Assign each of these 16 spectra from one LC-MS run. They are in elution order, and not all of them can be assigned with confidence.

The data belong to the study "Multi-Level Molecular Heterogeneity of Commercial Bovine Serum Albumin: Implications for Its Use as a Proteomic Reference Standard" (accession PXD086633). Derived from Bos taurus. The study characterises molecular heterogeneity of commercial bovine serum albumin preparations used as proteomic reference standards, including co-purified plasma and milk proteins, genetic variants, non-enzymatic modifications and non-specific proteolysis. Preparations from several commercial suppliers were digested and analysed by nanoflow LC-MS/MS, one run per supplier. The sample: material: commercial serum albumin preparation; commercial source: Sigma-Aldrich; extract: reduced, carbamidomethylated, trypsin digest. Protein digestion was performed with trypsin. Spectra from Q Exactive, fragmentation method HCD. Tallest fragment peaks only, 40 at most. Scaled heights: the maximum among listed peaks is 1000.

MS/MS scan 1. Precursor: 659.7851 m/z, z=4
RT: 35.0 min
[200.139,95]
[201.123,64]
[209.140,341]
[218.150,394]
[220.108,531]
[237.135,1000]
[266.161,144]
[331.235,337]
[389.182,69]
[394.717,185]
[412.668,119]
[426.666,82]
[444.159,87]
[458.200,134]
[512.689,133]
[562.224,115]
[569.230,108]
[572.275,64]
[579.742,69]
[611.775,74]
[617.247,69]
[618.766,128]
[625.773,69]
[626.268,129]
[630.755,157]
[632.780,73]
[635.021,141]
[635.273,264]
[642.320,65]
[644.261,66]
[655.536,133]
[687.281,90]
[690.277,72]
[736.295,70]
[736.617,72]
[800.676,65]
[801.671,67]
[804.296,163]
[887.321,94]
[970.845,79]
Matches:
1. VHKEC[Carbamidomethyl]C[Carbamidomethyl]HGDLLEC[Carbamidomethyl]ADDRADLAK + an aluminium ion in place of three protons (+23.958 Da) (site open), weak, 40%
2. anything else, weak, 60%
Peaks accounted for: y2-H2O = 200.139, y2-NH3 = 201.123, a2 = 209.140, y2 = 218.150, b2 = 237.135, internal HK = 266.161, y3 = 331.235, y7^2 = 394.717, internal DRAD = 458.200, b9^2 = 562.224, y10^2 = 579.742, b10^2 = 618.766, y21^4 = 635.021, y21^4 M+1 = 635.273, y11^2 = 644.261, prec-NH3^4 = 655.536, y20^3 = 800.676

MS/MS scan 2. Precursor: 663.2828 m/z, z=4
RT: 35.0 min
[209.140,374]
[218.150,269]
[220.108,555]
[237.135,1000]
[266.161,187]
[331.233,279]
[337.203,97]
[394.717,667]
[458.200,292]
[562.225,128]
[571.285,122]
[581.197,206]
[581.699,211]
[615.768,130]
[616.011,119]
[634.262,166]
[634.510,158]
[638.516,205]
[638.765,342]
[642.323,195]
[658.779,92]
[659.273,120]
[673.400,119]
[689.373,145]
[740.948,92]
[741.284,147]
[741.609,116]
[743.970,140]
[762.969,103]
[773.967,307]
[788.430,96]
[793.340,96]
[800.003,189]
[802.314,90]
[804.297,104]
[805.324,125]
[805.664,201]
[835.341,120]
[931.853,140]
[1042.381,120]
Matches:
1. VHKEC[Carbamidomethyl]C[Carbamidomethyl]HGDLLEC[Carbamidomethyl]ADDRADLAK and a calcium ion in place of two protons (+37.947 Da), position not fixed by the fragments, weak, 40%
2. anything else, weak, 60%
Peaks accounted for: a2 = 209.140, y2 = 218.150, b2 = 237.135, internal HK = 266.161, y3 = 331.233, y6^2 = 337.203, y7^2 = 394.717, internal ADDR = 458.200, b9^2 = 562.225, y21^4 = 638.516, y21^4 M+1 = 638.765, prec-H2O^4 = 658.779, y6 = 673.400, b19^3 = 773.967, y7 = 788.430, b21^3 = 835.341, b15^2 = 931.853

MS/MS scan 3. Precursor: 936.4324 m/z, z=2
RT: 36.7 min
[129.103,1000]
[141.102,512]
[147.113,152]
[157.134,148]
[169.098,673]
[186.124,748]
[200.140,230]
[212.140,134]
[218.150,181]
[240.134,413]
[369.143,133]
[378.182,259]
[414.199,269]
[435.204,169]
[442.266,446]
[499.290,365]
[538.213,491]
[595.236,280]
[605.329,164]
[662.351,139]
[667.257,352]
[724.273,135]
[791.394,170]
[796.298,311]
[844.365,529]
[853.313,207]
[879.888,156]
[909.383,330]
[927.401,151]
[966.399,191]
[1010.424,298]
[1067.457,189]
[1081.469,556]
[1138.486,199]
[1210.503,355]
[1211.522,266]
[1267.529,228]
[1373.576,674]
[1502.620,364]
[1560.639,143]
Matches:
1. LAK[Carbamidomethyl]EYEATLEEC[Carbamidomethyl]C[Carbamidomethyl]AK, moderate, 75%
2. anything else, very weak, 25%
Peaks accounted for: y1-H2O = 129.103, y1 = 147.113, a2 = 157.134, y2-H2O = 200.140, y2 = 218.150, y3 = 378.182, b4 = 499.290, y4 = 538.213, b5 = 662.351, y5 = 667.257, b6 = 791.394, y6 = 796.298, y13^2 = 844.365, y14^2 = 879.888, y7 = 909.383, y8 = 1010.424, y9 = 1081.469, y10 = 1210.503, y11 = 1373.576, y12 = 1502.620

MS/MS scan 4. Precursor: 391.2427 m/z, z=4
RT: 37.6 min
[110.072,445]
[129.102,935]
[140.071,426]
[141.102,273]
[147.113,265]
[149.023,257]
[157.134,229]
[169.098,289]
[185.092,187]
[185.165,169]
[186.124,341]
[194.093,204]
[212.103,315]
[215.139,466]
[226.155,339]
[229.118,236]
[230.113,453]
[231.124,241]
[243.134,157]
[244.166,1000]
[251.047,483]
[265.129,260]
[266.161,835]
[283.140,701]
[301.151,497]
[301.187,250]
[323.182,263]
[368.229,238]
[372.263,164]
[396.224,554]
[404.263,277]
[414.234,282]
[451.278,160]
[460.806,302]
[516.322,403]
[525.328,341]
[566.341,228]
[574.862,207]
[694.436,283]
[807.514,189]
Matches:
1. QTALVELLKH[Carbamidomethyl]KPK, moderate, 70%
2. QTALVELLKHK[Carbamidomethyl]PK, very weak, 5%
3. anything else, very weak, 25%
The peaks do not settle the modification site.
Peaks accounted for, taking the likeliest candidate: Imm-H = 110.072, y1-H2O = 129.102, y1 = 147.113, b2-H2O = 212.103, internal EL-CO = 215.139, y2-H2O = 226.155, internal VE = 229.118, b2 = 230.113, internal EL = 243.134, y2 = 244.166, b3-H2O = 283.140, b3 = 301.151, internal KH[Carbamidomethyl] = 323.182, y3 = 372.263, b4-H2O = 396.224, y6^2 = 404.263, b4 = 414.234, internal KH[Carbamidomethyl]K = 451.278, y7^2 = 460.806, y8-H2O^2 = 516.322, y8^2 = 525.328, y4 = 566.341, y9^2 = 574.862, y5 = 694.436, y6 = 807.514

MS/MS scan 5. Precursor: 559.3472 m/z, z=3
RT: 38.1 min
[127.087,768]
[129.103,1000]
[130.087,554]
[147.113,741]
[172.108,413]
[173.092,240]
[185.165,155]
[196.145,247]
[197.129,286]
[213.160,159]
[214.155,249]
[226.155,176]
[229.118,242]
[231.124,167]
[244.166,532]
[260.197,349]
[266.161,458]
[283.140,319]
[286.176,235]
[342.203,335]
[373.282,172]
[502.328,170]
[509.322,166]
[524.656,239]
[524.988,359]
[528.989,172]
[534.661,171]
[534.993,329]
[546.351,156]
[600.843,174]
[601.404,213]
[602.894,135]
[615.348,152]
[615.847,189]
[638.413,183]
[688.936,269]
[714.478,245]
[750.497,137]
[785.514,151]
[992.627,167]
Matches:
1. [Carbamyl]-KQTALVELLKHKPK, weak, 50%
2. K[Carbamyl]QTALVELLKHKPK, weak, 40%
The peaks do not settle the modification site.
From protein: Albumin (ALB, P02769)
Species: Bos taurus
Peaks accounted for, taking the likeliest candidate: y1-H2O = 129.103, y1-NH3 = 130.087, y1 = 147.113, b1 = 172.108, y2-H2O = 226.155, y2 = 244.166, b2-NH3 = 283.140, internal TAL = 286.176, internal LVE = 342.203, y4 = 509.322, y9^2 = 546.351, y10^2 = 602.894, y11^2 = 638.413, y12^2 = 688.936, y6 = 750.497, y8 = 992.627

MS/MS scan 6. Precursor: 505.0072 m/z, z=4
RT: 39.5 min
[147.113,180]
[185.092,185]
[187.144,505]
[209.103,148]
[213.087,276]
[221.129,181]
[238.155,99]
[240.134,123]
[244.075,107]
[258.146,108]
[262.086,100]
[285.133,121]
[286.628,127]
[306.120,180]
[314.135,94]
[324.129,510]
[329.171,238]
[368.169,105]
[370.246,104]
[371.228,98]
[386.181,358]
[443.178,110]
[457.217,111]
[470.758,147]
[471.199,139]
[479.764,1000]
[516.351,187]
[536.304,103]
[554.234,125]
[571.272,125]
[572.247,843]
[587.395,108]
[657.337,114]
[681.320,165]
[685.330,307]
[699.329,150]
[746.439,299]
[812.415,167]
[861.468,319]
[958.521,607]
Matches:
1. TFHADIC[Carbamidomethyl]TLPDTEKQIK, very strong, 99%
PTMs: carbamidomethylation on C7
From protein: Albumin (ALB, P02769)
Species: Bos taurus
Peaks accounted for: y1 = 147.113, internal PD-CO = 185.092, internal HA = 209.103, internal PD = 213.087, a2 = 221.129, internal EK-H2O = 240.134, internal C[Carbamidomethyl]T-H2O = 244.075, internal EK = 258.146, internal C[Carbamidomethyl]T = 262.086, internal FH = 285.133, b5^2 = 286.628, internal PDT = 314.135, internal HAD = 324.129, b3-H2O = 368.169, y3-H2O = 370.246, y3-NH3 = 371.228, b3 = 386.181, internal PDTE = 443.178, b4 = 457.217, y8-H2O^2 = 470.758, internal FHAD = 471.199, y8^2 = 479.764, y4 = 516.351, y9^2 = 536.304, b5-H2O = 554.234, internal PDTEK = 571.272, b5 = 572.247, a6 = 657.337, b6 = 685.330, internal PDTEKQ = 699.329, y6 = 746.439, y7 = 861.468, y8 = 958.521

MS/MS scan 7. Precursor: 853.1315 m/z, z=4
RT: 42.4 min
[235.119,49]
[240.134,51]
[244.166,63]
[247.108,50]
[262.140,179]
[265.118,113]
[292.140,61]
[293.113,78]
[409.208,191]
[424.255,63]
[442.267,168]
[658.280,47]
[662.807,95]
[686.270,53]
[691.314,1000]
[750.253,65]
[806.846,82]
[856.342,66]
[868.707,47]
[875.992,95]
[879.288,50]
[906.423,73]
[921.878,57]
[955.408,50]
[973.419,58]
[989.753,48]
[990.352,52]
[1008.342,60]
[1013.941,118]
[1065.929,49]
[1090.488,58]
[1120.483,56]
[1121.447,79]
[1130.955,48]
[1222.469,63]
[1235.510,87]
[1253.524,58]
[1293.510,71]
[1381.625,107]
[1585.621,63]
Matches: no reliable match

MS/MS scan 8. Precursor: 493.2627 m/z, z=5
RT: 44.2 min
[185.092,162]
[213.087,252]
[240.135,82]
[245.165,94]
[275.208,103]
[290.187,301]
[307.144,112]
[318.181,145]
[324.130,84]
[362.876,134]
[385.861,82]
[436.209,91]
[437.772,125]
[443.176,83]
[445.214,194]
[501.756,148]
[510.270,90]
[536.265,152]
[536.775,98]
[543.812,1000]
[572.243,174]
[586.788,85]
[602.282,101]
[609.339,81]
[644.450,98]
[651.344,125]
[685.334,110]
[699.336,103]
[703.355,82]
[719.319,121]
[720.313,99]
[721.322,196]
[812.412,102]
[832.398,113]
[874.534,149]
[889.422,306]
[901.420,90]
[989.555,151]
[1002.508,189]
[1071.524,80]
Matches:
1. [Carbamidomethyl]-LFTFHADIC[Carbamidomethyl]TLPDTEKQIKK, very weak, 35%
2. anything else, moderate, 65%
Peaks accounted for: internal PD-CO = 185.092, internal PD = 213.087, y2 = 275.208, a2 = 290.187, b2 = 318.181, internal HAD = 324.130, y9^3 = 362.876, b7-H2O^2 = 436.209, y7^2 = 437.772, internal PDTE = 443.176, b7^2 = 445.214, b8^2 = 501.756, y9^2 = 543.812, y5 = 644.450, internal PDTEKQ = 699.336, b5 = 703.355, y7 = 874.534, b7 = 889.422, y8 = 989.555, b8 = 1002.508

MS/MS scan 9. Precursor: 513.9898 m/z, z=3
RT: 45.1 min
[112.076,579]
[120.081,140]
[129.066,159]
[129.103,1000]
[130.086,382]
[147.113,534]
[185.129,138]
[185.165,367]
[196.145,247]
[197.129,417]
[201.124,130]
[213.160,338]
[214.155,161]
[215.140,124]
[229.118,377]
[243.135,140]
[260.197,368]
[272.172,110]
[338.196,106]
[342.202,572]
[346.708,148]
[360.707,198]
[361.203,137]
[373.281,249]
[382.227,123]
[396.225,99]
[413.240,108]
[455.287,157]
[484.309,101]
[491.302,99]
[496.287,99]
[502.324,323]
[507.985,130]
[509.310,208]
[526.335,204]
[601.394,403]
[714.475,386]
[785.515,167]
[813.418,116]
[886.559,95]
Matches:
1. QIKK[Formyl]QTALVELLK, moderate, 70%
2. QIK[Formyl]KQTALVELLK, very weak, 10%
3. anything else, very weak, 20%
The peaks do not settle the modification site.
From protein: Albumin (ALB, P02769)
Species: Bos taurus
Peaks accounted for, taking the likeliest candidate: y1-H2O = 129.103, y1-NH3 = 130.086, y1 = 147.113, a2 = 214.155, y2 = 260.197, internal LVE = 342.202, y3 = 373.281, internal ALVE = 413.240, internal LVEL = 455.287, y4-H2O = 484.309, y4 = 502.324, prec-H2O^3 = 507.985, b4-NH3 = 509.310, b4 = 526.335, y5 = 601.394, y6 = 714.475, y7 = 785.515, y8 = 886.559

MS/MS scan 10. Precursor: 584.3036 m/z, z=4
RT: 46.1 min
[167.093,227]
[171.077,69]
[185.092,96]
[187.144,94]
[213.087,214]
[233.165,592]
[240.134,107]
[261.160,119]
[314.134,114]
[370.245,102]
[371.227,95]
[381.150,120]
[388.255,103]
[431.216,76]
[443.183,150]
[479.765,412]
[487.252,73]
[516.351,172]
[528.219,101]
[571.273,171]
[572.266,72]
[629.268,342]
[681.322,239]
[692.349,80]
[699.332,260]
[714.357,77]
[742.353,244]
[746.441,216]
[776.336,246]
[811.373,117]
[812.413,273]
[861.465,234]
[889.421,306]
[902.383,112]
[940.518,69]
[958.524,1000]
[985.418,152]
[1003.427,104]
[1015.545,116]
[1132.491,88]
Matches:
1. LFTFH[Carbamidomethyl]ADIC[Carbamidomethyl]TLPDTEKQIK, very weak, 30%
2. LFTFHAD[Carbamidomethyl]IC[Carbamidomethyl]TLPDTEKQIK, very weak, 5%
3. anything else, moderate, 65%
The peaks do not settle the modification site.
Peaks accounted for, taking the likeliest candidate: internal PD-CO = 185.092, internal PD = 213.087, a2 = 233.165, b2 = 261.160, internal PDT = 314.134, y3-H2O = 370.245, y3-NH3 = 371.227, internal H[Carbamidomethyl]AD = 381.150, y3 = 388.255, y8^2 = 479.765, internal TEKQ = 487.252, y4 = 516.351, internal FH[Carbamidomethyl]AD = 528.219, internal PDTEK = 571.273, internal PDTEKQ = 699.332, y6 = 746.441, y7 = 861.465, b7 = 889.421, y8-H2O = 940.518, y8 = 958.524

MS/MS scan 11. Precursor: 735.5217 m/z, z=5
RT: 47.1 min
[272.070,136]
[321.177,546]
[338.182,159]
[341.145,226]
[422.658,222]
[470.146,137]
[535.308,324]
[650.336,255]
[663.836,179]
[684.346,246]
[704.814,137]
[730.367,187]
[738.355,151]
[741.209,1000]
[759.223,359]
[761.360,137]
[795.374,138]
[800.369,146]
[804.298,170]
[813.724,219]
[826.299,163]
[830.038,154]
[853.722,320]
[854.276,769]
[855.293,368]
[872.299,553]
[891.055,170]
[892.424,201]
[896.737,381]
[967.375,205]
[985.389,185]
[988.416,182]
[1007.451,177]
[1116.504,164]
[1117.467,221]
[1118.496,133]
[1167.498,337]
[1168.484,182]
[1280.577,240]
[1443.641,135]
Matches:
1. EC[Carbamidomethyl]C[Carbamidomethyl]HGDLLEC[Carbamidomethyl]ADDRADLAKYIC[Carbamidomethyl]DNQDTISSK with an M+1 precursor, very weak, 35%
2. anything else, moderate, 65%
Peaks accounted for: b2-H2O = 272.070, y3 = 321.177, internal C[Carbamidomethyl]HGD = 470.146, y5 = 535.308, y6 = 650.336, y19^3 = 738.355, b6-H2O = 741.209, b6 = 759.223, y7-NH3 = 761.360, y21^3 = 800.369, y22^3 = 853.722, b7 = 872.299, y8 = 892.424, y23^3 = 896.737, b8-H2O = 967.375, b8 = 985.389, y9 = 1007.451, y10 = 1167.498, y11 = 1280.577, y12 = 1443.641

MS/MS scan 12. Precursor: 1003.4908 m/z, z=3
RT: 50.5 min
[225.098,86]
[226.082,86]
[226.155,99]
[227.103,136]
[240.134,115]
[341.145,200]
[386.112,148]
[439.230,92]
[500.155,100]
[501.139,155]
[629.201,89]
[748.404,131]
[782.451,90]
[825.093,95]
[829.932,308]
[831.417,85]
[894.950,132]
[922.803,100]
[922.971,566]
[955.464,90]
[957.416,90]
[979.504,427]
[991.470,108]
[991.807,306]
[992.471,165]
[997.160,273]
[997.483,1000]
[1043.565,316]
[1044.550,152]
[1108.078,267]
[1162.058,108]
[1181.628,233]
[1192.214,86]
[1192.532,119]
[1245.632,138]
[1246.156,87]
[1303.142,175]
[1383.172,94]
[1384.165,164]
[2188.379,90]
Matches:
1. QNC[Carbamidomethyl]DQFEKLGEYGFQNELIVRYTR with an M+1 precursor, strong, 90%
PTMs: carbamidomethylation on C3
From protein: Albumin (ALB, B0JYQ0)
Species: Bos taurus
Peaks accounted for: b2-H2O = 225.098, b2-NH3 = 226.082, b3-NH3 = 386.112, y3 = 439.230, b4-H2O = 500.155, b4-NH3 = 501.139, b5-NH3 = 629.201, y12^2 = 748.404, y13^2 = 829.932, y15^2 = 922.971, y16^2 = 979.504, prec-H2O^3 = 997.160, prec-NH3^3 = 997.483, y17^2 = 1043.565, y18^2 = 1108.078, y19^2 = 1181.628, y20^2 = 1245.632, y21^2 = 1303.142, y22^2 = 1383.172

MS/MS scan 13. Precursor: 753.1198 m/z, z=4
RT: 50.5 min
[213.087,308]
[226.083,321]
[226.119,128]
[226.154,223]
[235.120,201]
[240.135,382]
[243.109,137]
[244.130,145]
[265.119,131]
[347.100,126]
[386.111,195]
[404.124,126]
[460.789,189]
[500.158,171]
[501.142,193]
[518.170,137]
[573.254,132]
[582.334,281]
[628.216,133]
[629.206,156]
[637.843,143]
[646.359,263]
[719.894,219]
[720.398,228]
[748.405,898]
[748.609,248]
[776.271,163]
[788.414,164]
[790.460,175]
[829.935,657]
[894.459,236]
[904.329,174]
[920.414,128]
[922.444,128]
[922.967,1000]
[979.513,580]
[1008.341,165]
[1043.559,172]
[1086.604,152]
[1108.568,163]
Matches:
1. QNC[Carbamidomethyl]DQFEKLGEYGFQNELIVRYTR with an M+2 precursor, very strong, 99%
PTMs: carbamidomethylation on C3
From protein: Albumin (ALB, B0JYQ0)
Species: Bos taurus
Peaks accounted for: b2-NH3 = 226.083, b2 = 243.109, internal YT = 265.119, b3-NH3 = 386.111, internal C[Carbamidomethyl]DQ = 404.124, y7^2 = 460.789, b4-H2O = 500.158, b4-NH3 = 501.142, b4 = 518.170, b9-H2O^2 = 573.254, y9^2 = 582.334, b5-H2O = 628.216, b5-NH3 = 629.206, y10-NH3^2 = 637.843, y10^2 = 646.359, y11^2 = 719.894, y11^2 M+1 = 720.398, y12^2 = 748.405, b6-NH3 = 776.271, y6-NH3 = 790.460, y13^2 = 829.935, y14^2 = 894.459, b7-H2O = 904.329, y22^3 = 922.444, y15^2 = 922.967, y16^2 = 979.513, y17^2 = 1043.559

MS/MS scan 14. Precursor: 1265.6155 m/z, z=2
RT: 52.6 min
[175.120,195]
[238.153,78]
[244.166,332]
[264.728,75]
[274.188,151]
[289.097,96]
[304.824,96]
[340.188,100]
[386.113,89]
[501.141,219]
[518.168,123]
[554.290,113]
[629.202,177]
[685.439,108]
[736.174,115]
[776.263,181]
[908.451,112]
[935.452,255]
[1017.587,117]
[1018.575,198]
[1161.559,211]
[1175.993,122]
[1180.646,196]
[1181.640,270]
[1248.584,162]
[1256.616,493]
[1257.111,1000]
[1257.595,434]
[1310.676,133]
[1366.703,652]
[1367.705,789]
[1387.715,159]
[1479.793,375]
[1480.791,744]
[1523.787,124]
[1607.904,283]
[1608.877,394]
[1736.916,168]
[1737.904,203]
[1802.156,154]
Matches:
1. QNC[Carbamidomethyl]DQFEKLGEYGFQ[Deamidated]NALIVR, weak, 55%
2. QNC[Carbamidomethyl]DQFEKLGEYGFQNALIVR with an M+1 precursor, very weak, 35%
Either deamidation, or the instrument picked a heavier isotope.
From protein: Albumin (ALB, P02769)
Species: Bos taurus
Peaks accounted for, taking the likeliest candidate: y1 = 175.120, y2 = 274.188, b3-NH3 = 386.113, b4-NH3 = 501.141, b4 = 518.168, b5-NH3 = 629.202, y6 = 685.439, b6-NH3 = 776.263, y9 = 1018.575, y10 = 1181.640, prec-H2O^2 = 1256.616, prec-NH3^2 = 1257.111, y11 = 1310.676, y12 = 1367.705, y13 = 1480.791, y14 = 1608.877, y15 = 1737.904

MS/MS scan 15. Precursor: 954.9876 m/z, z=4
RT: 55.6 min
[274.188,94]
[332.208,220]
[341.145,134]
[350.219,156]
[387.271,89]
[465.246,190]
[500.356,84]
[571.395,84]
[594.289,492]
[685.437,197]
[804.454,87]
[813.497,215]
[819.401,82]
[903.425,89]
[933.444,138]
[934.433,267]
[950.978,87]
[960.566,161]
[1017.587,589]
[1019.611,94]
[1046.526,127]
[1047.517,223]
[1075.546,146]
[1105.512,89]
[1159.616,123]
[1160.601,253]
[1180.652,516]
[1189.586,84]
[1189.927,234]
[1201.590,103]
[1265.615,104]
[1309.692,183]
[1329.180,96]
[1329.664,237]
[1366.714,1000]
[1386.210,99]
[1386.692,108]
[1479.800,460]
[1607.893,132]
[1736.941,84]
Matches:
1. HLVDEPQNLIKQN[Deamidated]C[Carbamidomethyl]DQFEKLGEYGFQNALIVR, moderate, 70%
2. HLVDEPQNLIKQ[Deamidated]NC[Carbamidomethyl]DQFEKLGEYGFQNALIVR, very weak, 15%
3. HLVDEPQNLIKQNC[Carbamidomethyl]DQ[Deamidated]FEKLGEYGFQNALIVR, very weak, 5%
The peaks do not settle the modification site.
From protein: Albumin (ALB, P02769)
Species: Bos taurus
Peaks accounted for, taking the likeliest candidate: y2 = 274.188, b3-H2O = 332.208, b3 = 350.219, y3 = 387.271, b4 = 465.246, y4 = 500.356, y5 = 571.395, b5 = 594.289, y6 = 685.437, y14^2 = 804.454, y7 = 813.497, b7 = 819.401, b15^2 = 903.425, b8 = 933.444, y8 = 960.566, y9 = 1017.587, b9 = 1046.526, b18^2 = 1105.512, b10 = 1159.616, y10 = 1180.652, y30^3 = 1189.586, y30^3 M+1 = 1189.927, y20^2 = 1201.590, y21^2 = 1265.615, y11 = 1309.692, y22^2 = 1329.664, y12 = 1366.714, y23^2 = 1386.210, y13 = 1479.800, y14 = 1607.893, y15 = 1736.941

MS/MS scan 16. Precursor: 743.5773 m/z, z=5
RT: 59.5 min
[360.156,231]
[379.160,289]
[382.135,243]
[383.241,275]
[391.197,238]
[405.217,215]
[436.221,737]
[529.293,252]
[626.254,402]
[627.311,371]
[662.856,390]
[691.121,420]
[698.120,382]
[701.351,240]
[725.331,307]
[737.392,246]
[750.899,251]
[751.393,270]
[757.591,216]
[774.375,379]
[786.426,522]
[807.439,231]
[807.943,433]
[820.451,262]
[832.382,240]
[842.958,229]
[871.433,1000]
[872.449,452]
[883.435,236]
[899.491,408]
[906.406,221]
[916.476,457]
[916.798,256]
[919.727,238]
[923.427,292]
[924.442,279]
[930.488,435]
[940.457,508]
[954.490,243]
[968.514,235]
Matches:
1. FKDLGEEQFKGLVLIAFSQYLQQC[Carbamidomethyl]PFDEHVK, weak, 40%
2. anything else, weak, 60%
Peaks accounted for: internal PFD = 360.156, internal SQY = 379.160, internal DEH = 382.135, y3 = 383.241, b3 = 391.197, internal QYL = 405.217, y7^2 = 436.221, internal PFDEH = 626.254, y5 = 627.311, internal PFDEHV = 725.331, b13-H2O^2 = 737.392, y6 = 774.375, y7 = 871.433